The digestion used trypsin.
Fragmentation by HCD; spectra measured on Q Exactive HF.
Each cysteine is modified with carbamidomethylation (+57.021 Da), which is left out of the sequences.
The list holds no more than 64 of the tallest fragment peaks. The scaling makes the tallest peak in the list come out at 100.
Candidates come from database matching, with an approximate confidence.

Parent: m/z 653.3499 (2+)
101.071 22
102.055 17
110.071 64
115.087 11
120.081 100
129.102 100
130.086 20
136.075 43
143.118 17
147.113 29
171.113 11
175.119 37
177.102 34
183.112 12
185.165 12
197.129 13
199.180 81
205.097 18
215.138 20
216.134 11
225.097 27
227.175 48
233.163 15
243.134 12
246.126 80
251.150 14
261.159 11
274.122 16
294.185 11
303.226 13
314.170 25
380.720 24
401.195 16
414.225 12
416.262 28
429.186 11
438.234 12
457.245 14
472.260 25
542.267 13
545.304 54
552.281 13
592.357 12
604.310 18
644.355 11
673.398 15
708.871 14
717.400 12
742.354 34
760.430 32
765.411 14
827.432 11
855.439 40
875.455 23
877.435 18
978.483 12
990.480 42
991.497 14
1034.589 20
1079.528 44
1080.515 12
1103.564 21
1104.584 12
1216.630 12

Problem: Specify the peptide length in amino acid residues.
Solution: It contains 10 residues.

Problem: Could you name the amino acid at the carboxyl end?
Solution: K, that is, lysine.

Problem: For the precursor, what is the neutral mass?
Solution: From (m/z − 1.00728) × 2 we get 1304.685 Da.

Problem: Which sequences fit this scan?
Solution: LLTTCLFYFK (99%)

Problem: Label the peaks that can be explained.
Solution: 120.08 (imm F), 129.10 (y1-H2O), 130.09 (y1-NH3), 136.08 (imm Y), 147.11 (y1), 199.18 (a2), 227.18 (b2), 294.19 (y2), 457.25 (y3), 604.31 (y4), 644.36 (p-H2O++), 717.40 (y5), 877.44 (y6), 978.48 (y7), 1079.53 (y8)

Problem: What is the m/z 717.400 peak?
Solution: The annotation at m/z 717.400 is y5, which stands for the last 5 residues (LFYFK), charge 1+.

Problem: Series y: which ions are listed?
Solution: y1, y2, y3, y4, y5, y6, y7 and y8.